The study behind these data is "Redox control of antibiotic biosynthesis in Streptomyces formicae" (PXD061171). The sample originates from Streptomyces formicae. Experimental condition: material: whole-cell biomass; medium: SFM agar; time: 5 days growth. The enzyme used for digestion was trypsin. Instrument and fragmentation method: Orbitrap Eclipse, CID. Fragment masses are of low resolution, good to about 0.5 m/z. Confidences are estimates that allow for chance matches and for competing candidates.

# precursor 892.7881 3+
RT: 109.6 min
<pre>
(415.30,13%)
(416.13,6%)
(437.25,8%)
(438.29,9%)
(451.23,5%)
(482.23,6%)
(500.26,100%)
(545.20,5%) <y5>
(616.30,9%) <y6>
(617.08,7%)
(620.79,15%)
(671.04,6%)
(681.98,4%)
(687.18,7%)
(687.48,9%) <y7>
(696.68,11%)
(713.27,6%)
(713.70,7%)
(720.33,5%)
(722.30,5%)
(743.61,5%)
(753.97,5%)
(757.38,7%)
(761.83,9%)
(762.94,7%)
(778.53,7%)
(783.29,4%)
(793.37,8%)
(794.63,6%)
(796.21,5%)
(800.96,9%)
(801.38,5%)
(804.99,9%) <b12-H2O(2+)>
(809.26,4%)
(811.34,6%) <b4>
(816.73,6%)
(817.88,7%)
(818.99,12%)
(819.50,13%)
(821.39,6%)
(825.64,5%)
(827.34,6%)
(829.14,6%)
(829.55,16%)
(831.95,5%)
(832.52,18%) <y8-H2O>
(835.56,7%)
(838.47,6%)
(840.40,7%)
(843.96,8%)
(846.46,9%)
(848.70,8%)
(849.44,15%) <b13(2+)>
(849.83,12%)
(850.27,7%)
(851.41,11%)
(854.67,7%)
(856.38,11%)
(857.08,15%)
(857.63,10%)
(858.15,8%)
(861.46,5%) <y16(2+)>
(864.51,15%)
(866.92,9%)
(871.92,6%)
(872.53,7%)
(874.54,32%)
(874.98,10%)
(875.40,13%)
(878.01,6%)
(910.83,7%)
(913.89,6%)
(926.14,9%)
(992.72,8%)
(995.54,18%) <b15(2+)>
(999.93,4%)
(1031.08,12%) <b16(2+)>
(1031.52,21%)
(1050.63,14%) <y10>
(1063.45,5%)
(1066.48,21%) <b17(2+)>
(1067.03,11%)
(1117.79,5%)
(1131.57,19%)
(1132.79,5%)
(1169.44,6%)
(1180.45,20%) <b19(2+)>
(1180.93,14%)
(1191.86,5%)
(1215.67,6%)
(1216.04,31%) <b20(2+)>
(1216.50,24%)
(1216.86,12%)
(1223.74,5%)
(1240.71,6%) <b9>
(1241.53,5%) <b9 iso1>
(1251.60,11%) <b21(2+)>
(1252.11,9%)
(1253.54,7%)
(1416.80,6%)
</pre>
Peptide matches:
* [TMTpro]-TYELSGDVAWSLAEYAAEVAAR [90%]
PTMs: a TMTpro tag on the N-terminus; Formula: C114[13C]7H183N27[15N]2O39; Error: +0.8 ppm; Explained intensity: 21%; Bond coverage: 11 of 21; Protein: NADPH:quinone oxidoreductase 2 (KY5_4741c, A0A291QDH8); Protein's organism: Streptomyces formicae; Observed mass: 2675.342 Da; Order not shown by the fragments: T1-L4, S5-G6, D7-A9, W10-L12, E14-Y15, E18-V19